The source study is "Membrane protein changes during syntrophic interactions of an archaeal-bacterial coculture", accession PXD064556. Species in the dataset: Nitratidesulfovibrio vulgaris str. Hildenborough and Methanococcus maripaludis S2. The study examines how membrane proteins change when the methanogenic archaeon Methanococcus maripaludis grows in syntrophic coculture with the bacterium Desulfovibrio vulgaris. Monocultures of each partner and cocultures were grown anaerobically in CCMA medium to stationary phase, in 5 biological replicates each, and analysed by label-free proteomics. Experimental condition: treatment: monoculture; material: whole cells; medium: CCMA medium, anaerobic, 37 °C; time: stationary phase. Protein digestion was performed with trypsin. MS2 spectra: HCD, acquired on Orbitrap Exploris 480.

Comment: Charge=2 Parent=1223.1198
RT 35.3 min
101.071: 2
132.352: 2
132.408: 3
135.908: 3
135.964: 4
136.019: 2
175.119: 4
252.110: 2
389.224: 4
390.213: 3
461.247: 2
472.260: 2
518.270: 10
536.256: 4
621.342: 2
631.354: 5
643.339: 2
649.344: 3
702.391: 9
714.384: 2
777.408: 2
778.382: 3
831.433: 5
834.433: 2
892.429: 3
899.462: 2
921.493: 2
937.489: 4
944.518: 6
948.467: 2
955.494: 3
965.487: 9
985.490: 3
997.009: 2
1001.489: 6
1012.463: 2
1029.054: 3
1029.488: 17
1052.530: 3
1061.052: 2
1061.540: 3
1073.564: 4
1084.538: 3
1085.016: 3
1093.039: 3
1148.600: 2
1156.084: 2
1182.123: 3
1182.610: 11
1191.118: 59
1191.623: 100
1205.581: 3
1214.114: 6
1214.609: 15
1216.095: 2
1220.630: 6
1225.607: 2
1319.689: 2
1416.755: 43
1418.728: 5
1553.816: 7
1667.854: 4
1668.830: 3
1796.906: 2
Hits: {"FIQM(ox)LENHPVFELEALGASQR": 0.99}
Formula: C109H169N29O33S
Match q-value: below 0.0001
Measured neutral mass: 2444.225 Da
Residues the ladder does not order: F1-I2, S19-Q20
Peak identities:
* 101.07 = immonium Q
* 175.12 = y(1)+
* 252.11 = internal NH
* 389.22 = b(3)+
* 390.21 = y(3)+
* 461.25 = y(4)+
* 472.26 = b(4)-CH4SO+
* 518.27 = y(5)+
* 536.26 = b(4)+
* 621.34 = a(5)+
* 631.35 = y(6)+
* 649.34 = b(5)+
* 702.39 = y(7)+
* 714.38 = b(6)-CH4SO+
* 777.41 = y(14)++
* 778.38 = b(6)+
* 831.43 = y(8)+
* 834.43 = y(15)++
* 892.43 = b(7)+
* 944.52 = y(9)+
* 955.49 = y(17)++
* 965.49 = b(8)-CH4SO+
* 1001.49 = a(8)+
* 1012.46 = b(8)-NH3+
* 1029.49 = b(8)+
* 1073.56 = y(10)+
* 1084.54 = y(19)-NH3++
* 1093.04 = y(19)++
* 1191.12 = prec-CH4SO++
* 1191.62 = prec-CH4SO++ 13C
* 1214.11 = prec-H2O++
* 1214.61 = prec-NH3++
* 1220.63 = y(11)+
* 1225.61 = b(10)+
* 1319.69 = y(12)+
* 1416.76 = y(13)+
* 1553.82 = y(14)+
* 1667.85 = y(15)+
* 1796.91 = y(16)+